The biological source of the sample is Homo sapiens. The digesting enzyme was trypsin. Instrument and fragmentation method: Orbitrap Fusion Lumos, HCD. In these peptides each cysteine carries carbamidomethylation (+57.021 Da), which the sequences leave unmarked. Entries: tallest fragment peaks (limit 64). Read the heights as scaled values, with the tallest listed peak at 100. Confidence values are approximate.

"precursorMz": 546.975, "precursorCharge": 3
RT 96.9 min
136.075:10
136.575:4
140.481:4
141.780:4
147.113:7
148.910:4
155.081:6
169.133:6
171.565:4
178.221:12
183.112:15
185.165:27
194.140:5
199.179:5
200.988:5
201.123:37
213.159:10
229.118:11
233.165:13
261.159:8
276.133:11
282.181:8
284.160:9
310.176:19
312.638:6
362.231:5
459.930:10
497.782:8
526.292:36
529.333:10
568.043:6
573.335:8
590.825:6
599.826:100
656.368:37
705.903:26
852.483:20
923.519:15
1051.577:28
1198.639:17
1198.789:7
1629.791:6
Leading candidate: EVVIFGAASELFTKK [confident]
Matched intensity: 73% | Bond coverage: 8 of 14 | Protein: Hydroxymethylglutaryl-CoA lyase, mitochondrial (HMGCL, P35914) | Protein positions: 123-137 | Organism: Homo sapiens | Neutral mass: 1637.903 Da
Identified fragments:
136.075:10 [none]
136.575:4 [none]
140.481:4 [none]
141.780:4 [none]
147.113:7 [y(1)]
148.910:4 [none]
155.081:6 [none]
169.133:6 [none]
171.565:4 [none]
178.221:12 [none]
183.112:15 [none]
185.165:27 [VI-CO internal]
194.140:5 [none]
199.179:5 [none]
200.988:5 [none]
201.123:37 [a(2)]
213.159:10 [VI internal]
229.118:11 [b(2)]
233.165:13 [IF-CO internal]
261.159:8 [IF internal]
276.133:11 [FGA internal]
282.181:8 [none]
284.160:9 [none]
310.176:19 [b(3)-H2O]
312.638:6 [none]
362.231:5 [none]
459.930:10 [none]
497.782:8 [y(9)++]
526.292:36 [y(10)++]
529.333:10 [none]
568.043:6 [none]
573.335:8 [none]
590.825:6 [y(11)-H2O++]
599.826:100 [y(11)++]
656.368:37 [y(12)++]
705.903:26 [y(13)++]
852.483:20 [y(7)]
923.519:15 [y(8)]
1051.577:28 [y(10)]
1198.639:17 [y(11)]
1198.789:7 [none]
1629.791:6 [none]